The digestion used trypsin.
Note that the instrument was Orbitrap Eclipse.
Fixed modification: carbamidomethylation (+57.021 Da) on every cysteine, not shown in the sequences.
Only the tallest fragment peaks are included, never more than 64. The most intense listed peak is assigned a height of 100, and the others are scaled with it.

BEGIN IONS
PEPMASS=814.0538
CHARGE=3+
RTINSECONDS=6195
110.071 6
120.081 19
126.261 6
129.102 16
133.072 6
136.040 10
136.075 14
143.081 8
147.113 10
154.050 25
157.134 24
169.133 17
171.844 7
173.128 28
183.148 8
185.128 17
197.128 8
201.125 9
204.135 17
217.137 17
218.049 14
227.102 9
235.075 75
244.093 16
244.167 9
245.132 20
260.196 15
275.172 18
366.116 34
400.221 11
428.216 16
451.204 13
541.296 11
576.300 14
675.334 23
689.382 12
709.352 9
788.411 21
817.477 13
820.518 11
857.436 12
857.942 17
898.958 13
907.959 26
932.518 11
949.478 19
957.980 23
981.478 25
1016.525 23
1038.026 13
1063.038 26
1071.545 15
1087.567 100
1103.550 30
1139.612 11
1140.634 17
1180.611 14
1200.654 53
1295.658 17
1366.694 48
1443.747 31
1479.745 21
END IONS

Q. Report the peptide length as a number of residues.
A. A total of 22 residues.

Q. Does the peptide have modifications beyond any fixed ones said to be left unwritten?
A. Yes. Present: oxidation on M2 and oxidation on M5.

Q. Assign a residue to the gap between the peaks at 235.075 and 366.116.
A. The spacing of 131.041 matches methionine (M), whose residue mass is 131.040.

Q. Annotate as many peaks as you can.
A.
ion	m/z
Imm-F	120.081
y1-H2O	129.102
y1	147.113
y2	204.135
b2	235.075
y3	275.172
b3	366.116
y6	576.300
y13-NH3++	675.334
y7	689.382
y8	817.477
y16++	857.436
y16++ isotope	857.942
y17-H2O++	898.958
y17++	907.959
y9	932.518
y18-CH4SO++	949.478
y18++	981.478
y19++	1038.026
y20-CH4SO++	1071.545
y20++	1103.550
y11	1180.611
y12	1295.658
y13	1366.694
y14	1479.745

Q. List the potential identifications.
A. {"SM[Oxidation]MIM[Oxidation]TSFIADTFDKIATEAGK": "99%"}